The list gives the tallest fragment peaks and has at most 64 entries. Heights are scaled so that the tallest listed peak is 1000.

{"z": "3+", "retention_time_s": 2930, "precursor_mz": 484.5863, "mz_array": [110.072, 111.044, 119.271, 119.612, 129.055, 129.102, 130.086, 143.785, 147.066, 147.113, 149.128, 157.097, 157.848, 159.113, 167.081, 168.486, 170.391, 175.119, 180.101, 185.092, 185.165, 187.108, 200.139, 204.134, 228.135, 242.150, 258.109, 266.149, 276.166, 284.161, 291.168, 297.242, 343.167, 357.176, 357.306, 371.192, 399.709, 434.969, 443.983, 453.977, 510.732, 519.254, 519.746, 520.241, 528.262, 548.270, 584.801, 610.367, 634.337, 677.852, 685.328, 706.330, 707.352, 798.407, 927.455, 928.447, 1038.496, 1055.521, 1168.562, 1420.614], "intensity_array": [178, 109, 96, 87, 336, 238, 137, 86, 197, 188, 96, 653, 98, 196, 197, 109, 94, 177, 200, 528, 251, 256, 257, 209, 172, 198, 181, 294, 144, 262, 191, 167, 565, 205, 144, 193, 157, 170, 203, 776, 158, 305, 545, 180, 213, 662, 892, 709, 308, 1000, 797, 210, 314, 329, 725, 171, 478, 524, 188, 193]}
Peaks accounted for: [(147.113, "y_1"), (204.134, "y_2"), (291.168, "y_3"), (548.270, "y_5"), (685.328, "y_6"), (343.167, "y_6(2+)"), (798.407, "y_7"), (399.709, "y_7(2+)"), (927.455, "y_8"), (1055.521, "y_9"), (528.262, "y_9(2+)"), (584.801, "y_10(2+)"), (634.337, "y_11(2+)"), (677.852, "y_12(2+)"), (185.092, "b_2"), (284.161, "b_3"), (129.102, "y_1-H2O"), (130.086, "y_1-NH3"), (187.108, "y_2-NH3"), (1038.496, "y_9-NH3"), (519.254, "y_9-H2O(2+)"), (519.746, "y_9-NH3(2+)"), (167.081, "b_2-H2O"), (266.149, "b_3-H2O"), (157.097, "a_2"), (242.150, "internal-IQ"), (258.109, "internal-QE"), (371.192, "internal-IQE"), (110.072, "Imm-H")]
Candidate sequences:
1. PSVIQEIHQESGK (prob. 0.99)
Mods: none | Precursor mass error: -3.1 ppm | Intensity explained: 64% | Cleavages seen: 11 of 12 | Species: Homo sapiens | Neutral mass: 1450.737 Da | Order taken from the database: Q9-E10

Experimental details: The sample analysed here came from Homo sapiens. Fragment ions were generated by HCD.